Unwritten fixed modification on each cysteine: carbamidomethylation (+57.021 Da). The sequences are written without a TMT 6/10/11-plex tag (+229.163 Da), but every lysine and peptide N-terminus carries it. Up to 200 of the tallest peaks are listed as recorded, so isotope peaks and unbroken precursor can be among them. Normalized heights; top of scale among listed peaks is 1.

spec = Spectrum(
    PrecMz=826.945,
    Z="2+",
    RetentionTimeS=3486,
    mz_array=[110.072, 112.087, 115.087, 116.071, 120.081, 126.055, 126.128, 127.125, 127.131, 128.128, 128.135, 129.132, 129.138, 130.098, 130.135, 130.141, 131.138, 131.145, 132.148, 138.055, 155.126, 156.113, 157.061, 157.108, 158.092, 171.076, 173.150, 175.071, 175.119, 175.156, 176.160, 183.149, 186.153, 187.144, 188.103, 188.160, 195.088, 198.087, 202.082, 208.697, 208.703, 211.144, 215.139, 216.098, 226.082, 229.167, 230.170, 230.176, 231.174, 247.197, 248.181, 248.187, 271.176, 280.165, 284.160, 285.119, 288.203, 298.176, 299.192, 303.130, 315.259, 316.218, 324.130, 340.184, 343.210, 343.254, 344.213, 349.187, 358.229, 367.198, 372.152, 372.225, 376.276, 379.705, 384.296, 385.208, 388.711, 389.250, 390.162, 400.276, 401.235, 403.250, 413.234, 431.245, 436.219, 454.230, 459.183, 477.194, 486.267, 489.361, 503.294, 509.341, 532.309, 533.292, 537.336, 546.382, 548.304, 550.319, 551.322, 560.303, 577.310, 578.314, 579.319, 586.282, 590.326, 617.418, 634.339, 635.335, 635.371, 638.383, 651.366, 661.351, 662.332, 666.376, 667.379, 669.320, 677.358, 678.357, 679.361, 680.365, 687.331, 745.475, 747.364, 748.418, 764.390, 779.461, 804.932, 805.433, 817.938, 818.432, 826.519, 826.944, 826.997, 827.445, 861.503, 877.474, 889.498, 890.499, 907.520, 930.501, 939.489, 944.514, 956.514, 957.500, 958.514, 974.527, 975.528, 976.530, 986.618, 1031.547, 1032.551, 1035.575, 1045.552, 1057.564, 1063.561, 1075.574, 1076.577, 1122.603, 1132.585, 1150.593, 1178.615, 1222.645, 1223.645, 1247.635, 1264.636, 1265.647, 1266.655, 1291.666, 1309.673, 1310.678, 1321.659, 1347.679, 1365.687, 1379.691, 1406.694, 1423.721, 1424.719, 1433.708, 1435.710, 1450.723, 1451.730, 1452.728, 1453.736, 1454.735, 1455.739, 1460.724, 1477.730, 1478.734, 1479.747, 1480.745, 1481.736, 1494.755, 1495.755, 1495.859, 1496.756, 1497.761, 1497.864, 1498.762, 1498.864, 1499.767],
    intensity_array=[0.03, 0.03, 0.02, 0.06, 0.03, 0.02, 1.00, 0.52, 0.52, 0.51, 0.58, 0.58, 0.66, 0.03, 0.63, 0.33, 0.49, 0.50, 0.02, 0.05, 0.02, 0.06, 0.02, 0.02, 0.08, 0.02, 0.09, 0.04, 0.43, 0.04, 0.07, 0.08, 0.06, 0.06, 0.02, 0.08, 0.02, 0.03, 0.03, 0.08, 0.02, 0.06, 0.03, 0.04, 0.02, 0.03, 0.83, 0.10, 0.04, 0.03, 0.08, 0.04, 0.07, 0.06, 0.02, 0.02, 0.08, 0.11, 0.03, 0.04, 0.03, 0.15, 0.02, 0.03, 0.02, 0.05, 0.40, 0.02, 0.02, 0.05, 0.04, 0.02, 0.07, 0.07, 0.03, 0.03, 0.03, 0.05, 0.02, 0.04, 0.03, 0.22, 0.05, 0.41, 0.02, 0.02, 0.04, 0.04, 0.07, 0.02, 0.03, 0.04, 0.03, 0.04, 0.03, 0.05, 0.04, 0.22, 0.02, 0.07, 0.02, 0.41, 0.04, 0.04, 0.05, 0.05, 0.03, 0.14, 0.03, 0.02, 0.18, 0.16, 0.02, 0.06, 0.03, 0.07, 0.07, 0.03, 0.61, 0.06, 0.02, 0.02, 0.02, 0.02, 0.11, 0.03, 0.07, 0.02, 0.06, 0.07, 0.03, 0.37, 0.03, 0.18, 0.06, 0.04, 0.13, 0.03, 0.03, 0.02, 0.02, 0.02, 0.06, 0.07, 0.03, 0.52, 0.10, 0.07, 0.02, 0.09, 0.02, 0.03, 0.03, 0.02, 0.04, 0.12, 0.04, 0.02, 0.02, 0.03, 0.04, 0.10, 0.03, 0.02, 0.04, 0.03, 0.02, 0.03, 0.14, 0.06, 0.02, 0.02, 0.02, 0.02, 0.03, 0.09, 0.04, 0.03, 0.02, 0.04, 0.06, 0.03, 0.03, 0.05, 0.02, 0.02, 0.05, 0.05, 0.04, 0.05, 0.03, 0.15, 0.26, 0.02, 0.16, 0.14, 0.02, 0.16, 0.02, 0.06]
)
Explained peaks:
  126.128 tag reporter
  230.170 intact tag
  129.138 tag reporter
  130.135 tag reporter
  679.361 b4
  129.132 tag reporter
  128.135 tag reporter
  974.527 y9
  127.125 tag reporter
  127.131 tag reporter
  128.128 tag reporter
  131.145 tag reporter
  131.138 tag reporter
  175.119 y1
  431.245 b2
  578.314 b3
  344.213 b1
  826.944 precursor 2+
  130.141 tag reporter
  403.250 a2
  550.319 a3
  651.366 a4
  827.445 precursor 2+ M+1
  661.351 b4-H2O
  316.218 a1
  1309.673 y12
  889.498 b6
  1075.574 y10
  298.176 int(PLS)
  764.390 y7
  1222.645 y11
  975.528 y9 M+1
  158.092 y1-NH3
  288.203 y2
  183.149 int(PL-CO)
  976.530 y9 M+2
  271.176 y2-NH3
  818.432 precursor-NH3 2+
  560.303 b3-H2O
  486.267 y4-NH3
  957.500 y9-NH3
  677.358 y6
  680.365 b4 M+1
  280.165 int(PLS-H2O)
  861.503 a6
  817.938 precursor-H2O 2+
  956.514 y9-H2O
  1310.678 y12 M+1
  211.144 int(PL)
  187.144 int(TI-CO)
  389.250 y3
  413.234 b2-H2O
  590.326 y5
  1063.561 b8
  877.474 y8
  231.174 intact tag M+1
  1264.636 b10
  579.319 b3 M+1
  175.071 int(SS)
  216.098 int(NT)
  586.282 int(PLSSSN)
  303.130 int(SNT)
  1076.577 y10 M+1
  112.087 Imm-R-NH3
  503.294 y4
  198.087 int(NT-H2O)
  958.514 b7-H2O
  1265.647 b10 M+1
  215.139 int(TI)
  202.082 int(SN)
  1223.645 y11 M+1
  1291.666 y12-H2O
  1045.552 b8-H2O
  1150.593 b9
  890.499 b6 M+1
  120.081 Imm-F
  678.357 y6 M+1
  385.208 int(PLSS)
  285.119 int(SNT-H2O)
  747.364 y7-NH3
  551.322 a3 M+1
  390.162 int(SSNT)
  157.061 int(SS-H2O)
  1057.564 y10-H2O
  1347.679 b11-H2O
  372.225 y3-NH3
  1132.585 b9-H2O
  662.332 b4-NH3
  1365.687 b11
  157.108 y1-H2O
  132.148 tag reporter M+1
  188.103 int(NT-CO)
  1122.603 a9
  1266.655 b10 M+2
Likeliest peptide: NSFTPLSSSNTIR
ID confidence: confident
Calculated monoisotopic mass: 1651.8732 Da
Share of listed intensity explained: 76%
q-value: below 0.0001
Taxon: Homo sapiens
Measured neutral mass: 1651.875 Da
Order taken from the database: none

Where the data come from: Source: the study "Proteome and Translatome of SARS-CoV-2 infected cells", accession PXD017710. The biological material was derived from Homo sapiens. The sample: run type: fraction series; material: cells; fraction: 6. The proteins had been digested by trypsin. The spectra come from Q Exactive HF, and fragmentation was by HCD.